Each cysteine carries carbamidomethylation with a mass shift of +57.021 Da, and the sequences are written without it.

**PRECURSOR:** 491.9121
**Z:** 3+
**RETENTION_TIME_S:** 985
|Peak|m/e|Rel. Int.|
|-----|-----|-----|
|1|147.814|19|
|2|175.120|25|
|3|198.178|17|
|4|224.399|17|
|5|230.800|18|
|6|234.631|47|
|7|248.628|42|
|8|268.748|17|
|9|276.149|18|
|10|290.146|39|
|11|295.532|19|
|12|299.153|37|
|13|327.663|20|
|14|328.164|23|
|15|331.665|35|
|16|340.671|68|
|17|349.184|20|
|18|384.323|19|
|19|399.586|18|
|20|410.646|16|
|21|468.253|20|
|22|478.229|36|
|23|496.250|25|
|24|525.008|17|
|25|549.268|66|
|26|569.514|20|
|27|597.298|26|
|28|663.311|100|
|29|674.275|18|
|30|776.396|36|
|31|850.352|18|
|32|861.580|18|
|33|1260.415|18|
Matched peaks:
- y1, 175.120
- y3, 349.184
- y4, 478.229
- y5, 549.268
- y6, 663.311
- y7, 776.396
- b4, 496.250
- b4^2, 248.628
- b5, 597.298
- b5^2, 299.153
- b5-18^2, 290.146
- b6-18^2, 340.671
- a4, 468.253
Best hit: RMAHTTLNAESSR (confidence 99%)
Modified residues: none | Monoisotopic mass: 1472.7154 Da | Precursor error: -0.6 ppm | Explained intensity: 57% | Bonds covered: 8 of 12 | Order not fixed by the main ion series: R1-H4

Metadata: The sample comes from Trichoplusia ni. Conditions of this sample: strain: High Five cells; material: purified recombinant human UBR4/KCMF1/CALM1 complex with copurified insect proteins; extract: HisTrap affinity and size-exclusion purification. Proteolytic enzyme: trypsin. Mass spectrometer: Orbitrap Exploris 480. Fragmentation method: HCD.